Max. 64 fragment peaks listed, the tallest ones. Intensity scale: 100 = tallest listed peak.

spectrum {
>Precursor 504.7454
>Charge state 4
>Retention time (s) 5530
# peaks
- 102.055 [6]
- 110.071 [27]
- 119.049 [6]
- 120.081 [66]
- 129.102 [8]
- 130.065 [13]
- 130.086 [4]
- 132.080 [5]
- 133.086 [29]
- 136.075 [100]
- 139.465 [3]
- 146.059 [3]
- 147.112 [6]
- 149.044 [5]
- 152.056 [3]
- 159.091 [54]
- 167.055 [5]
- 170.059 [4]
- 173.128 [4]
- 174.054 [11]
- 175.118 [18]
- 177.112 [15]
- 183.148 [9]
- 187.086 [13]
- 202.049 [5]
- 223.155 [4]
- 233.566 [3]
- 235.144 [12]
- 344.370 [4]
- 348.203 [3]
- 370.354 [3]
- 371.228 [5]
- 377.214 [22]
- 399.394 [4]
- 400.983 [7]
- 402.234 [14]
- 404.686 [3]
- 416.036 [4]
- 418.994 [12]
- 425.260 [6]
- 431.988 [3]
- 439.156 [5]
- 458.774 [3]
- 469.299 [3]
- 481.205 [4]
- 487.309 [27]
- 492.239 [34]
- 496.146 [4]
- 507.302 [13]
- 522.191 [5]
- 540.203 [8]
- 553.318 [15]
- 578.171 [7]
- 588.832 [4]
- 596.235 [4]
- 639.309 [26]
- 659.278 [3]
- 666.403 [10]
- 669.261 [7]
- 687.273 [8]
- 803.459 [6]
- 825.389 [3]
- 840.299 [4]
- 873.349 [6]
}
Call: YVW[Dioxidation]DEDYPLHIQHIR - 85%; none of these - 15%
Modified residues: dioxidation on W3
Chemical formula: C93H130N24O27
Theoretical neutral mass: 2014.9537 Da
Precursor mass error: -0.6 ppm
Bond coverage: 10 of 14
Protein: DNA polymerase (2, P03680)
Measured neutral mass: 2014.952 Da
Order taken from the database: Y1-W3, E5-D6, H13-I14
Fragment annotation: immonium E at 102.055; immonium H at 110.071; immonium Y at 136.075; immonium W at 159.091; y1 at 175.118; a2 at 235.144; internal PLH at 348.203; y6++ at 402.234; y3 at 425.260; y7++ at 458.774; b3 at 481.205; y8++ at 507.302; y4 at 553.318; internal W[Dioxidation]DED at 578.171; y9++ at 588.832; b4 at 596.235; y5 at 666.403; y6 at 803.459; b6 at 840.299

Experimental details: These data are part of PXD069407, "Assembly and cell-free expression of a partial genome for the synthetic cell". The peptides come from proteins digested with trypsin. Instrument of acquisition: Q Exactive.